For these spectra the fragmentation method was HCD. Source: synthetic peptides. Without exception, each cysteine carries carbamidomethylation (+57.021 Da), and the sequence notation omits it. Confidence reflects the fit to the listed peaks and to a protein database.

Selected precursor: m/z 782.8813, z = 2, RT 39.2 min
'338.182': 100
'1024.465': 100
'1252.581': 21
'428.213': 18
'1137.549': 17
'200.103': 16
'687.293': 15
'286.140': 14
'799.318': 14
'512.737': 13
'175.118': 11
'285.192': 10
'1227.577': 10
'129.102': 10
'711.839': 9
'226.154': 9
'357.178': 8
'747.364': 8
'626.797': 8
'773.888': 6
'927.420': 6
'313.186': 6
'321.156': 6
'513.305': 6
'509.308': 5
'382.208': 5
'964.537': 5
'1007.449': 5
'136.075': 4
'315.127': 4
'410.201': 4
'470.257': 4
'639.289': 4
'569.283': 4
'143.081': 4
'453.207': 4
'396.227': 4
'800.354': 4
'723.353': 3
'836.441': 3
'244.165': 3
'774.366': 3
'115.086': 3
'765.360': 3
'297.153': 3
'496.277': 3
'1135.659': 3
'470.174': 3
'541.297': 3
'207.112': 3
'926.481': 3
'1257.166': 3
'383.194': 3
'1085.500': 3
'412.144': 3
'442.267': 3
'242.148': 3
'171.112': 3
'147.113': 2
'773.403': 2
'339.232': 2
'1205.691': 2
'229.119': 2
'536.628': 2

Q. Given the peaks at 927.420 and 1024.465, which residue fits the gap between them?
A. A residue mass of 97.053, that of proline (P), matches the observed gap of 97.045.

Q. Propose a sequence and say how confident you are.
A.
- AAGLDLPKCWDYR, probability 99%

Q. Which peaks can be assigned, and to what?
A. 175.118 = y1 | 338.182 = y2 | 453.207 = y3 | 639.289 = y4 | 799.318 = y5 | 927.420 = y6 | 1024.465 = y7 | 512.737 = y7++ | 1137.549 = y8 | 569.283 = y8++ | 1252.581 = y9 | 626.797 = y9++ | 711.839 = y11++ | 747.364 = y12++ | 143.081 = b2 | 200.103 = b3 | 313.186 = b4 | 428.213 = b5 | 541.297 = b6 | 926.481 = b9 | 1227.577 = b11 | 321.156 = y2-NH3 | 1007.449 = y7-NH3 | 410.201 = b5-H2O | 115.086 = a2 | 285.192 = a4 | 513.305 = a6 | 774.366 = parent-NH3++ | 171.112 = GL internal | 226.154 = PK internal | 229.119 = LD internal | 242.148 = AGL internal | 286.140 = GLD internal | 357.178 = AGLD internal | 687.293 = PKCWD internal | 136.075 = immonium Y

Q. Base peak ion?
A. The annotation at m/z 338.182 is y2, which stands for the last 2 residues (YR), charge 1+.

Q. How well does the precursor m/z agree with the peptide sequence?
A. Calc. m/z 782.8825, error -1.5 ppm.

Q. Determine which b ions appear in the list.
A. b2, b3, b4, b5, b6, b9 and b11.

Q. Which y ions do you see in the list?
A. y1, y2, y3, y4, y5, y6, y7, y8, y9, y11 and y12.